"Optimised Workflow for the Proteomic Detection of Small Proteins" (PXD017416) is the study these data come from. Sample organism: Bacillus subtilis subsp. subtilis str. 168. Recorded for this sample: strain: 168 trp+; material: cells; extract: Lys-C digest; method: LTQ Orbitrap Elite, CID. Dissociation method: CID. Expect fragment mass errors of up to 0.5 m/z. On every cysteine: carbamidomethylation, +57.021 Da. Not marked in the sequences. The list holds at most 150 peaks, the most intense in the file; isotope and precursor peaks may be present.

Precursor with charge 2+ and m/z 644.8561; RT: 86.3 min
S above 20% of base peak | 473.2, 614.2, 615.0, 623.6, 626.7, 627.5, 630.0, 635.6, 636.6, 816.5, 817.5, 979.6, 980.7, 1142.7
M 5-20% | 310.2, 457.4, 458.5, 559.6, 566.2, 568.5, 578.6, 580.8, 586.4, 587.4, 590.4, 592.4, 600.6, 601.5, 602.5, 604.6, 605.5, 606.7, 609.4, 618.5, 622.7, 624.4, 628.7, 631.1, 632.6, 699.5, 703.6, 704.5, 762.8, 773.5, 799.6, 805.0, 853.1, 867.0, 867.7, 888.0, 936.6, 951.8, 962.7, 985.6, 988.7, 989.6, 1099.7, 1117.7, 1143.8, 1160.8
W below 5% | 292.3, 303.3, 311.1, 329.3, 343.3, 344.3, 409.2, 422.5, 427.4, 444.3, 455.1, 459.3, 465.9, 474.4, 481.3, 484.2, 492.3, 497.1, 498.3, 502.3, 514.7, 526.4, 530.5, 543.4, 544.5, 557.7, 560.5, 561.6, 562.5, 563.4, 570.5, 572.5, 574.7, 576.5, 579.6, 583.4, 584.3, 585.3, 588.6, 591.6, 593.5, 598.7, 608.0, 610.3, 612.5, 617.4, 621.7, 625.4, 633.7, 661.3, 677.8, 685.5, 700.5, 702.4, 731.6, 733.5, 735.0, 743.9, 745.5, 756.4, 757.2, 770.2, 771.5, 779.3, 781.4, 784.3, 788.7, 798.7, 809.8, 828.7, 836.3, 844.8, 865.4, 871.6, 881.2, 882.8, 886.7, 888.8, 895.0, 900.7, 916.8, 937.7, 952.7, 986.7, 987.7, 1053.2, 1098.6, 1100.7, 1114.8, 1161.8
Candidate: [Carbamyl]-QYRVLLYYK
ID confidence: 0.75
Measured neutral mass: 1287.698 Da
Assignments: y2-H2O at 292.3 | y2 at 310.2 | b3-H2O or y3 at 473.2 | y4 at 586.4 | y4+i at 587.4 | b4 at 590.4 | b4+i at 591.6 | p-H2O²⁺ at 635.6 | y5 at 699.5 | y5+i at 700.5 | b5 at 703.6 | b5+i at 704.5 | b6 at 816.5 | b6+i at 817.5 | b7 at 979.6 | b7+i at 980.7 | y8 at 1117.7 | b8 at 1142.7 | b8+i at 1143.8